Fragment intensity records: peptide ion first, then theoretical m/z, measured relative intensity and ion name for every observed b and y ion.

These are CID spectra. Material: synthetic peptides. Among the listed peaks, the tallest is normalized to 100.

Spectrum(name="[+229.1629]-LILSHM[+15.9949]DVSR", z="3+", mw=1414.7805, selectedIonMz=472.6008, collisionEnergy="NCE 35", mz_array=[175.119,343.254,361.219,380.674,397.260,424.190,456.338,476.246,528.292,569.422,621.342,623.282,656.454], intensity_array=[8,8,42,42,83,25,42,33,50,58,8,75,100], label=["y1+","b1+","y3+","y6++","b5++","y7++","b2+","y4+","b7++","b3+","b9++","y5+","b4+"])

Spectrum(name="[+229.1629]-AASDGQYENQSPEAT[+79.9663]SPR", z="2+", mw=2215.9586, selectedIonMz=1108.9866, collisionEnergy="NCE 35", mz_array=[359.204,372.244,459.276,540.218,574.303,611.255,631.325,740.297,759.383,837.350,879.852,922.447,923.368,924.382,958.887,1051.489,1052.441,1165.532,1166.484,1293.591,1380.623,1458.590,1606.718,1643.670,1677.755], intensity_array=[6,1,1,1,37,1,2,2,3,6,1,4,2,5,2,100,24,4,5,7,8,2,6,11,4], label=["y3+","b2+","b3+","y4+","b4+","y5+","b5+","y6+","b6+","y7+","y15++","b7+","y16++","y8+","y17++","b8+","y9+","b9+","y10+","b10+","b11+","y12+","b13+","y14+","b14+"])

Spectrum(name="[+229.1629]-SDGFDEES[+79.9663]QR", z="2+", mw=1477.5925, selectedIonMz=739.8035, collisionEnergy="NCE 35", mz_array=[303.178,317.202,422.148,432.229,470.176,489.251,495.682,524.193,581.706,599.219,636.319,728.261,751.346,880.389,1009.431,1047.378,1304.488], intensity_array=[8,9,27,42,24,26,89,26,27,41,100,33,64,11,20,24,8], label=["y2+","b1+","y6++","b2+","y3+","b3+","y7++","y8++","y9++","y4+","b4+","y5+","b5+","b6+","b7+","y8+","b9+"])